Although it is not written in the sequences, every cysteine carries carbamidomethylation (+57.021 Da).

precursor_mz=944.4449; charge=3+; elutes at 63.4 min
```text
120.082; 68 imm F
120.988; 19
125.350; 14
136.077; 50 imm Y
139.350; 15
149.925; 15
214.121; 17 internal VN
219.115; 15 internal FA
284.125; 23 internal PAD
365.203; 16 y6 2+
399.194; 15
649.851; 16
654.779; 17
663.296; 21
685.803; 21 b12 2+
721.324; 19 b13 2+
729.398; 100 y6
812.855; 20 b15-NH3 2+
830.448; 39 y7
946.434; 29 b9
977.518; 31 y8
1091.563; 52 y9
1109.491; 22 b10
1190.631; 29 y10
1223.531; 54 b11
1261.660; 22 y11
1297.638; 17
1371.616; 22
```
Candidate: AYHAGFNQGYNFAEAVNFTPADWLK - good
Mods: none | Calculated mass: 2830.3140 Da | Error: -0.4 ppm | Intensity explained: 79% | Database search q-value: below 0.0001 | Order not fixed by the main ion series: A1-G9, P20-K25

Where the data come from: Origin (species): Trichoplusia ni. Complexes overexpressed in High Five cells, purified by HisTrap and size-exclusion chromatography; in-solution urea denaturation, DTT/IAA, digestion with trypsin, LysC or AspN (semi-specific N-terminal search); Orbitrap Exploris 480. Experimental condition: strain: High Five cells; material: purified recombinant human UBR4/KCMF1/CALM1 complex with copurified insect proteins; extract: HisTrap affinity and size-exclusion purification. Proteins were proteolysed with trypsin. Precursors were fragmented using HCD; instrument: Orbitrap Exploris 480.